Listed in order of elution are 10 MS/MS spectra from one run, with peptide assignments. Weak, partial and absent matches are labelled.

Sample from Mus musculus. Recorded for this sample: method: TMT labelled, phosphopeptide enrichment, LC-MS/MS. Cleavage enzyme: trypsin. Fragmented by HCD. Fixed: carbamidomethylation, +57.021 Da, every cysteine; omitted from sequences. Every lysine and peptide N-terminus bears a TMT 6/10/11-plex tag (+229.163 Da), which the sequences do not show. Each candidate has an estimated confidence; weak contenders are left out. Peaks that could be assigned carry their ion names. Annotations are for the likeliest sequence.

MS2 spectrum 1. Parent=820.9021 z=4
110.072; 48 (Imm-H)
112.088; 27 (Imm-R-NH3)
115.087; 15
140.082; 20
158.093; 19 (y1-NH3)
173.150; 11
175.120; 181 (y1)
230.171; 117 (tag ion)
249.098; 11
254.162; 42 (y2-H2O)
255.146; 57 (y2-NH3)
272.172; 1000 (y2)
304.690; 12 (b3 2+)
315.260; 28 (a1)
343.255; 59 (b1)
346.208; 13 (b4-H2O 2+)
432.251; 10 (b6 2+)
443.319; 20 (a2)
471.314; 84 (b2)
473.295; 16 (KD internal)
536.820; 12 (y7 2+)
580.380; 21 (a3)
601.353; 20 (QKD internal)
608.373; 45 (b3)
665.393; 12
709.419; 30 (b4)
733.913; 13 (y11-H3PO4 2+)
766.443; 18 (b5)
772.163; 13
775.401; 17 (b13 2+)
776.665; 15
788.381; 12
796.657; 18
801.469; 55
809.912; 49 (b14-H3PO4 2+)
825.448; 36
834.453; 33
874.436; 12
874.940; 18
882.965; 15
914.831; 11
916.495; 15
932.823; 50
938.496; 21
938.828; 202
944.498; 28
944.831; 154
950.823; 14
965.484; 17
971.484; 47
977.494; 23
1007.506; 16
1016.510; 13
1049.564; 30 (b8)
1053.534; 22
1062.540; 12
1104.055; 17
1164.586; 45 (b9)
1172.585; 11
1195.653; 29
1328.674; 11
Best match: LQHTGPADDGATRS(ph)PS(ph)IDSIQKDPR (confidence 80%); else LQHTGPADDGATRS(ph)PSIDS(ph)IQKDPR (confidence 15%)
Protein's organism: Mus musculus
Neutral mass: 3279.579 Da

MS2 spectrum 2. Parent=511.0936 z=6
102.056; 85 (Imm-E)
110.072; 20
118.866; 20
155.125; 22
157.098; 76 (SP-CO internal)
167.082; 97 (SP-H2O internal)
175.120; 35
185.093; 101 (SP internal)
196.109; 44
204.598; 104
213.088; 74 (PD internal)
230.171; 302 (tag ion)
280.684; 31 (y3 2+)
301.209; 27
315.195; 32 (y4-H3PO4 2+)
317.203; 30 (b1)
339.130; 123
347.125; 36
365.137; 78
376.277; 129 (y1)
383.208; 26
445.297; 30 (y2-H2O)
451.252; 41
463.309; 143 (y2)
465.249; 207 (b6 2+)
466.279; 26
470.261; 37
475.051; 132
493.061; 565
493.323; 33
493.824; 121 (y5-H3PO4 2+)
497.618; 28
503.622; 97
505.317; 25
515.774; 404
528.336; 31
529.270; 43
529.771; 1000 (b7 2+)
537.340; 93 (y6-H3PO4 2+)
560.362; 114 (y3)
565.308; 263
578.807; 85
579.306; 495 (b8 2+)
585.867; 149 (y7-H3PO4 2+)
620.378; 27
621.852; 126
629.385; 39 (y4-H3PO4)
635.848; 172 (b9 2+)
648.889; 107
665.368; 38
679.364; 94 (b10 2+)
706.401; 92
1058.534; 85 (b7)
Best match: SPERTEEVLSPDGS(ph)PSKS(ph)PSK (confidence 90%); else SPERTEEVLS(ph)PDGSPSKS(ph)PSK (confidence 5%)
Modified residues: phosphorylation on S14 and phosphorylation on S18
Monoisotopic mass: 3060.5026 Da
Backbone bonds with an ion: 9 of 20
Protein's organism: Mus musculus
Neutral mass: 3060.518 Da

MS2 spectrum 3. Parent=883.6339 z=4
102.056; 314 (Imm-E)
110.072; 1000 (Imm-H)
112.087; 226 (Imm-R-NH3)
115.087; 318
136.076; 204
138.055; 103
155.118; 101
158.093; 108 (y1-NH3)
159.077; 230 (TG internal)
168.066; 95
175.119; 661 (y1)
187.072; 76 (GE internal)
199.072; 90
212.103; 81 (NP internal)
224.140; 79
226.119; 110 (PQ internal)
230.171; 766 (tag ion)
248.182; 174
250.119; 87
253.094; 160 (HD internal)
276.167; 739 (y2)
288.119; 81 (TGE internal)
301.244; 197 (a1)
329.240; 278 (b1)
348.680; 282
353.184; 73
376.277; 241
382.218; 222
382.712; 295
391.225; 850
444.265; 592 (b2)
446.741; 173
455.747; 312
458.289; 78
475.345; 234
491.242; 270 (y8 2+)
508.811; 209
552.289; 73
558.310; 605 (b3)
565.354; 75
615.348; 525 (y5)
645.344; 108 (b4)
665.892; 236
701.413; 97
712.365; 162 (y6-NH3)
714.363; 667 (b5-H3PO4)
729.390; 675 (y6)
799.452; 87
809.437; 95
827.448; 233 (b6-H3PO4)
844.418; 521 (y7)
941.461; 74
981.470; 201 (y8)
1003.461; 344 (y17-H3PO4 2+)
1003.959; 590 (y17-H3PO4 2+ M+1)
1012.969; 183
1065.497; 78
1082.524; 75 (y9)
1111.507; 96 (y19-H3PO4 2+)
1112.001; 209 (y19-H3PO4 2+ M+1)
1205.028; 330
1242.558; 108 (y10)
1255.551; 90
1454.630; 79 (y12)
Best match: VDNSS(ph)LTGESEPQTRS(ph)PDCTHDNPLETR (confidence 60%); else VDNSS(ph)LTGESEPQT(ph)RSPDCTHDNPLETR (confidence 20%); else something else (confidence 20%)
Neutral mass: 3530.506 Da

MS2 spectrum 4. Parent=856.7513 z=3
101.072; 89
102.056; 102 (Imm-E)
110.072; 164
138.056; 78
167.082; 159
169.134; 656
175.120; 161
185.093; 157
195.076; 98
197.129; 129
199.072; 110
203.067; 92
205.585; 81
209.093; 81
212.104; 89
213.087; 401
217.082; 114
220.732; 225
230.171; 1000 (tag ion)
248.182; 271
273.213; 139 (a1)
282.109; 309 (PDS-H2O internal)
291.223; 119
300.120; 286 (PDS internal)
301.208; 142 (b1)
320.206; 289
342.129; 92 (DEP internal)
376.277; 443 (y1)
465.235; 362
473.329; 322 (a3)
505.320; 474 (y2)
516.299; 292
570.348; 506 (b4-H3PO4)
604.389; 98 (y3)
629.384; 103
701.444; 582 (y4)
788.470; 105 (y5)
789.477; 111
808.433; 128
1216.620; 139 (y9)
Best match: ASLS(ph)PM(ox)DEPVPDSESPVEK (confidence 85%); else something else (confidence 15%)
Modified residues: phosphorylation on S4 and oxidation on M6
Monoisotopic mass: 2567.2120 Da
Backbone bonds with an ion: 7 of 18
Protein's organism: Mus musculus
Neutral mass: 2567.232 Da

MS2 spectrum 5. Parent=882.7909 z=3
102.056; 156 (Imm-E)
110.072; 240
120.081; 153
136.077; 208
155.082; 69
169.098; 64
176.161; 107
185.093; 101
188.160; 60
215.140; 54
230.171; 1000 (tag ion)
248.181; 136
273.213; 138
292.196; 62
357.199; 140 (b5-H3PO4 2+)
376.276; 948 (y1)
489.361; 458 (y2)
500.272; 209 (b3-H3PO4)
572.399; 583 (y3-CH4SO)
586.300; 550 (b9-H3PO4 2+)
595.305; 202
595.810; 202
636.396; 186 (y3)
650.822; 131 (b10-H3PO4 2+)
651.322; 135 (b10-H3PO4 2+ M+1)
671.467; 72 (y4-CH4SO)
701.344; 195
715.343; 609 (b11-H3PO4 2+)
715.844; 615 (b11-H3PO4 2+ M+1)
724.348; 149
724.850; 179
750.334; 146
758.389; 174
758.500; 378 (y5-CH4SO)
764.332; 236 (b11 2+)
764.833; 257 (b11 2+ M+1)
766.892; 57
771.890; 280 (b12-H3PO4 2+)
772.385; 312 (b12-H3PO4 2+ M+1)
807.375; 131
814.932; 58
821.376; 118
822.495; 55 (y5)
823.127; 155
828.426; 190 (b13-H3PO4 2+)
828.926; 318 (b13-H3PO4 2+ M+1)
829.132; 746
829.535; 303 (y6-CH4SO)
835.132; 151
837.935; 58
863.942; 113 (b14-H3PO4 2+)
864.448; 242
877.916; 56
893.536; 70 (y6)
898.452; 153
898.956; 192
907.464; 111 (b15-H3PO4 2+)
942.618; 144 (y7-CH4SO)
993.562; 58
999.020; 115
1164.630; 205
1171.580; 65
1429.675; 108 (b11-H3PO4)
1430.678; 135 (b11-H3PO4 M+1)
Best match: S(ph)NSGRELTDEEILASVM(ox)IK (confidence 55%); else SNS(ph)GRELTDEEILASVM(ox)IK (confidence 45%)
Protein's organism: Mus musculus
Neutral mass: 2645.351 Da

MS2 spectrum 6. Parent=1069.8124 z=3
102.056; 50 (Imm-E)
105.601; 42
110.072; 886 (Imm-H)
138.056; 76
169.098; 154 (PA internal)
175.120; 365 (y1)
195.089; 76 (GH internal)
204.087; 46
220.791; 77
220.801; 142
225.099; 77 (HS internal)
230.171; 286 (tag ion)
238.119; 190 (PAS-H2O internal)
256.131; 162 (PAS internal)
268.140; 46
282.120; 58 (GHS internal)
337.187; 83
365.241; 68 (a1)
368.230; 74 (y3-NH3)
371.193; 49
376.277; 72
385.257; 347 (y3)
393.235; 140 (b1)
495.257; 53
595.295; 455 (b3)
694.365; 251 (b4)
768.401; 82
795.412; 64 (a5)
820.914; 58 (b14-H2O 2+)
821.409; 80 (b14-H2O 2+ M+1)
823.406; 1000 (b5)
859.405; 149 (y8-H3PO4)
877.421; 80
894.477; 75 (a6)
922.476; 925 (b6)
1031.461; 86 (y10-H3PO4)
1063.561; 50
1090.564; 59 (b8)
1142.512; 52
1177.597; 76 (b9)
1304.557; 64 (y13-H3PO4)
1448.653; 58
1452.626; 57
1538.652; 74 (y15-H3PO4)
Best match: YSDVEVPASVTGHSFASDGDSGTCS(ph)PLR (confidence 60%); else YSDVEVPASVTGHSFASDGDS(ph)GTCSPLR (confidence 15%); else YSDVEVPASVTGHSFASDGDSGT(ph)CSPLR (confidence 10%); else something else (confidence 15%)
Protein's organism: Mus musculus
Neutral mass: 3206.415 Da

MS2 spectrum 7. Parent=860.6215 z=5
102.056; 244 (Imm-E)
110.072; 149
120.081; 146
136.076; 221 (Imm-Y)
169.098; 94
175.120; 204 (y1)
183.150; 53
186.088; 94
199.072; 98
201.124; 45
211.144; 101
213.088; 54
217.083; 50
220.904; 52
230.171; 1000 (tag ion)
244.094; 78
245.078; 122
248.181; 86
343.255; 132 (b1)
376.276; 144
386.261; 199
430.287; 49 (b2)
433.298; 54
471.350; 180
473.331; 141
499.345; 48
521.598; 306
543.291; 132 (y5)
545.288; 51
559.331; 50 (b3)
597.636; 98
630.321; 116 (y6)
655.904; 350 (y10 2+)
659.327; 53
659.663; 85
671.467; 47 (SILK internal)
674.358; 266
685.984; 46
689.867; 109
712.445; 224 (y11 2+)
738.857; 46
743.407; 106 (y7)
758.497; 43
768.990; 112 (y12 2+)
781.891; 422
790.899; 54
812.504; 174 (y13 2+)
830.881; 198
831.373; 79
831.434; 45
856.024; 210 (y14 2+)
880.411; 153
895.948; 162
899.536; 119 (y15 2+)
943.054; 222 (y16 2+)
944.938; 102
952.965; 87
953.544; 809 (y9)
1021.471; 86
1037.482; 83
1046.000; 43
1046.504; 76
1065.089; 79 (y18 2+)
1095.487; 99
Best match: ISENY(ph)S(ph)DKSDVENADESSSSILKPLISPAAER (confidence 40%); else ISENY(ph)SDKS(ph)DVENADESSSSILKPLISPAAER (confidence 30%); else ISENYS(ph)DKS(ph)DVENADESSSSILKPLISPAAER (confidence 15%); else something else (confidence 15%)
Protein's organism: Mus musculus
Neutral mass: 4298.071 Da

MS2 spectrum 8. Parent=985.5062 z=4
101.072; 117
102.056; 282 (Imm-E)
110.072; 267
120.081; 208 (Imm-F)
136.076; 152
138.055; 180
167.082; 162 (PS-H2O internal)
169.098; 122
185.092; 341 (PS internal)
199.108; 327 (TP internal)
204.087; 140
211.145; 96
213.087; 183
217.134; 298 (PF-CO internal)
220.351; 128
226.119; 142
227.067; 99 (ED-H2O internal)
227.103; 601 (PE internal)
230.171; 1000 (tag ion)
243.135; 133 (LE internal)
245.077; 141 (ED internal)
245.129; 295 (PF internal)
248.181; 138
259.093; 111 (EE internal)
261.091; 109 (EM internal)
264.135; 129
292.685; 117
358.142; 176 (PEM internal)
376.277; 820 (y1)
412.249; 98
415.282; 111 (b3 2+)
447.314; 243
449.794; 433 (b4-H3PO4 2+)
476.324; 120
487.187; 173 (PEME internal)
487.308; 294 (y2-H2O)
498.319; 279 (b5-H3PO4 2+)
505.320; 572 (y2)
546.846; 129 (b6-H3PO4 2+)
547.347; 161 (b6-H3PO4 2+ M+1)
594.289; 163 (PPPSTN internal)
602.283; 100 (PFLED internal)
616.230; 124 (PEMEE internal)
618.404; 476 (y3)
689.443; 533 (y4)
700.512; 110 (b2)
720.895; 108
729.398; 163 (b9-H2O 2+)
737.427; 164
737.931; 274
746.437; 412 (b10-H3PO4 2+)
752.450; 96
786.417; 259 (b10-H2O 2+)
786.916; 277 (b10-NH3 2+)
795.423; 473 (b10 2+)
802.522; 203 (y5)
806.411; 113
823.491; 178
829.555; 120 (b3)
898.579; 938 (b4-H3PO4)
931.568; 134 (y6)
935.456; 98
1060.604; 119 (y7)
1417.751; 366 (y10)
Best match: KLES(ph)PPPSTNPFLEDETTPEMEELALEK (confidence 99%)
Modified residues: phosphorylation on S4
Monoisotopic mass: 3937.9768 Da
Backbone bonds with an ion: 11 of 27
Protein's organism: Mus musculus
Neutral mass: 3937.996 Da

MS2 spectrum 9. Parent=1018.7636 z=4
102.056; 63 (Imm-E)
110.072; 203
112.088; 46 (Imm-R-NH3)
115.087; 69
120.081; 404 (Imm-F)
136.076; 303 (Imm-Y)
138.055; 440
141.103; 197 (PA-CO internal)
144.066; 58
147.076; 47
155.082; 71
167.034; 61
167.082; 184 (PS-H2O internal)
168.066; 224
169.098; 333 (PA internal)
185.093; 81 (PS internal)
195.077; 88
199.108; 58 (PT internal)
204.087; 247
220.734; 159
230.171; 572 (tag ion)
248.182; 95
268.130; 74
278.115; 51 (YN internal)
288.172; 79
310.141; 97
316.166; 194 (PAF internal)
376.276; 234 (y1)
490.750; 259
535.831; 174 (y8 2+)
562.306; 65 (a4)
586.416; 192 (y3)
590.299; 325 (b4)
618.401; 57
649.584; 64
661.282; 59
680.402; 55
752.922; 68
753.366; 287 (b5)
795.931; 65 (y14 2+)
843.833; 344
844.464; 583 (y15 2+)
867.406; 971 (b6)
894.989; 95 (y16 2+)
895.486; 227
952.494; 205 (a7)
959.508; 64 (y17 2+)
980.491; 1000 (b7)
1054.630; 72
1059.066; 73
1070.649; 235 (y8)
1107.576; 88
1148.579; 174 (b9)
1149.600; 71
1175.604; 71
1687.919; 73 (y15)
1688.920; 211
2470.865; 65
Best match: SGSEYNLPAFMSLYS(ph)PTETPSGSSTTPSSGRPLK (confidence 50%); else SGSEYNLPAFMS(ph)LYSPTETPSGSSTTPSSGRPLK (confidence 15%); else SGSEYNLPAFMSLY(ph)SPTETPSGSSTTPSSGRPLK (confidence 15%); else SGSEYNLPAFMSLYSPT(ph)ETPSGSSTTPSSGRPLK (confidence 5%)
Protein's organism: Mus musculus
Neutral mass: 4071.025 Da

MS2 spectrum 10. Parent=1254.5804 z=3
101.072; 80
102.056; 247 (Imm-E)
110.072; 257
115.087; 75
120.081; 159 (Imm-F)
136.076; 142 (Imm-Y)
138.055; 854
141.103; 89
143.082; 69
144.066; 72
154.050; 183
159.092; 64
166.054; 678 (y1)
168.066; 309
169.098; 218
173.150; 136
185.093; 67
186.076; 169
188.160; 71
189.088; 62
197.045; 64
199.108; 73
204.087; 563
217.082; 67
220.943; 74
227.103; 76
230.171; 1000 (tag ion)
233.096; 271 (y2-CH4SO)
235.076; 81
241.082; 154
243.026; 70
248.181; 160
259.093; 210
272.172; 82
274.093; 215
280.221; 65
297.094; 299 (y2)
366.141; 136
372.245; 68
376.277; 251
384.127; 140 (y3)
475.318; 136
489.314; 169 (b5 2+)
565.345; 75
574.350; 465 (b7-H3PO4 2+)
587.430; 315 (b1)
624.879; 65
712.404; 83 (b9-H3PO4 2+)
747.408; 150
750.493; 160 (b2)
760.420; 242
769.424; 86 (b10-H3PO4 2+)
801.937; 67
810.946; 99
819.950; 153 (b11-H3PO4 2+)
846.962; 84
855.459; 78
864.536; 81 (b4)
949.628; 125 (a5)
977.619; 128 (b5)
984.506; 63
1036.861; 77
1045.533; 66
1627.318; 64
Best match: KYGGITS(ph)FENTAIEVDREIAEEEEESMM(ox) (confidence 75%); else KYGGIT(ph)SFENTAIEVDREIAEEEEESMM(ox) (confidence 15%)
Protein's organism: Mus musculus
Neutral mass: 3760.719 Da